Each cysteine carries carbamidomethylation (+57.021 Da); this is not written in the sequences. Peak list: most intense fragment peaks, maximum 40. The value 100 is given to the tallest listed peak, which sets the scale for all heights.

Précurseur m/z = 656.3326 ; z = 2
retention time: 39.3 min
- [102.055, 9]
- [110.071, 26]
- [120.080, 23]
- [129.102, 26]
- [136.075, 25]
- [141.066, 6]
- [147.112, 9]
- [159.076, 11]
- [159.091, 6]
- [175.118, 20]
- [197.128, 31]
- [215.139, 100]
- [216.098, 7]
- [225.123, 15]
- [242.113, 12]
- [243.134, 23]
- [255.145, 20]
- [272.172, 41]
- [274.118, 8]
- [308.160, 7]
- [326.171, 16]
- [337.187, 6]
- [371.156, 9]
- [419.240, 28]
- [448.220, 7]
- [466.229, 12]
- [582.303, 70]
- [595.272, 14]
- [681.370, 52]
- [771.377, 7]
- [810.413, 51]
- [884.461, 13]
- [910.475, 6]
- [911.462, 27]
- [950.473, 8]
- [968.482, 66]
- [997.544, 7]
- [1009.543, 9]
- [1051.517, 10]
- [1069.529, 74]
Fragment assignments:
y1 175.118
y2 272.172
y3 419.240
y4 582.303
y5 681.370
y6 810.413
y7 911.462
y8 968.482
y9 1069.529
b2 243.134
y2-NH3 255.145
y8-H2O 950.473
y9-H2O 1051.517
b2-H2O 225.123
b3-H2O 326.171
a1 102.055
a2 215.139
int TG-H2O 141.066
int TG 159.076
imm. F 120.080
imm. Y 136.075
Matches:
#1 ELTGTEVYFPR (99%)
Modifications: none; Theoretical neutral mass: 1310.6507 Da; Backbone bonds with an ion: 9 of 10; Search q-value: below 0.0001; Species: Prevotella intermedia; Order taken from the database: E1-L2

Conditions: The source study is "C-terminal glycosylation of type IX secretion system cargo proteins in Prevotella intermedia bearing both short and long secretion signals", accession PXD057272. Biological source: Prevotella intermedia ATCC 25611 = DSM 20706. The study characterises C-terminal glycosylation and signal cleavage of type IX secretion system cargo proteins in Prevotella intermedia, which carry short or long C-terminal signal domains. Membrane and outer membrane vesicle fractions were partially deglycosylated, separated by SDS-PAGE into gel segments and analysed by LC-MS/MS; culture fluid proteins below 10 kDa were analysed to locate cleavage sites. Sample details: strain: ATCC 25611; medium: brain-heart infusion and tryptic soy broth with hemin, vitamin K and cysteine; time: 24 h growth. Enzyme: trypsin. Measurements were performed with Orbitrap Fusion Lumos as the instrument.